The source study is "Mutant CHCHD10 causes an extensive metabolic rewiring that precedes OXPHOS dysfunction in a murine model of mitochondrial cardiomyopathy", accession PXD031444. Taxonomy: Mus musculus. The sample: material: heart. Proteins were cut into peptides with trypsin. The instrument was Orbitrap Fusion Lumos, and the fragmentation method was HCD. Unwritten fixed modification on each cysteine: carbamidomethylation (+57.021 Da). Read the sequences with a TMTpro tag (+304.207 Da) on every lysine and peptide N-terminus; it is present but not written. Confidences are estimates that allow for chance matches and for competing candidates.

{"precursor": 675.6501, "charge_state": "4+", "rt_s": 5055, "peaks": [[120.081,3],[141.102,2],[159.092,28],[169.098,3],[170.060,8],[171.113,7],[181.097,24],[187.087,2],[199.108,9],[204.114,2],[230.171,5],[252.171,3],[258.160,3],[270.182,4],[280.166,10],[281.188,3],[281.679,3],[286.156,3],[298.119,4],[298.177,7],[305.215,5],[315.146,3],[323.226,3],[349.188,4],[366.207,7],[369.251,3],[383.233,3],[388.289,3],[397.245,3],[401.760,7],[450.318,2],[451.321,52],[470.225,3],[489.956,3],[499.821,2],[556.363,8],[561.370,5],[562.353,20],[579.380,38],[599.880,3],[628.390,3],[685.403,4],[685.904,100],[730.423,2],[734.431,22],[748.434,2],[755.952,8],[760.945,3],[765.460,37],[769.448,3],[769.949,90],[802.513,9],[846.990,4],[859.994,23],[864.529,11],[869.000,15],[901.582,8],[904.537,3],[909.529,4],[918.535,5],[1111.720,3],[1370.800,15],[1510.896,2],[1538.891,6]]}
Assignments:
| m/z | ion |
|---|---|
| 451.321 | y1 +K |
| 579.380 | y2 +Q |
| 765.460 | y3 +W |
| 383.233 | y3^2+ |
| 864.529 | y4 +V |
| 802.513 | b4 |
| 401.760 | b4^2+ |
| 901.582 | b5 +V |
| 499.821 | b6^2+ +P |
| 1111.720 | b7 +I |
| 556.363 | b7^2+ |
| 599.880 | b8^2+ +S |
| 628.390 | b9^2+ +G |
| 1370.800 | b10 +D |
| 685.904 | b10^2+ |
| 734.431 | b11^2+ +P |
| 1538.891 | b12 +A |
| 769.949 | b12^2+ |
| 869.000 | b14^2+ +PT |
| 918.535 | b15^2+ +V |
| 561.370 | y2-H2O |
| 562.353 | y2-NH3 |
| 281.679 | y2-NH3^2+ |
| 748.434 | y3-NH3 |
| 760.945 | b12-H2O^2+ |
| 859.994 | b14-H2O^2+ |
| 909.529 | b15-H2O^2+ |
| 1510.896 | a12 |
| 141.102 | PA-CO internal |
| 169.098 | PA internal |
| 171.113 | PT-CO internal |
| 181.097 | PT-H2O internal |
| 199.108 | PT internal |
| 258.160 | VW-CO internal |
| 280.166 | PIS-H2O internal |
| 286.156 | VW internal |
| 298.177 | PIS internal |
| 315.146 | WQ internal |
| 397.245 | VPIS internal |
| 470.225 | PISGD internal |
| 159.092 | imm(W) |
| 305.215 | whole tag |
Sequence: LRLDVPISGDPAPTVVWQK - confident, 99%
PTMs: only the fixed ones; Molecular formula: C112[13C]14H205N27[15N]4O33; Theoretical neutral mass: 2698.5667 Da; Mass error: +1.7 ppm; Bonds covered: 14 of 18; From protein: Myosin-binding protein C, cardiac-type (Mybpc3, O70468); Position in protein: 663-681; Protein's organism: Mus musculus; Measured neutral mass: 2698.571 Da; Order not fixed by the main ion series: L1-D4, P13-T14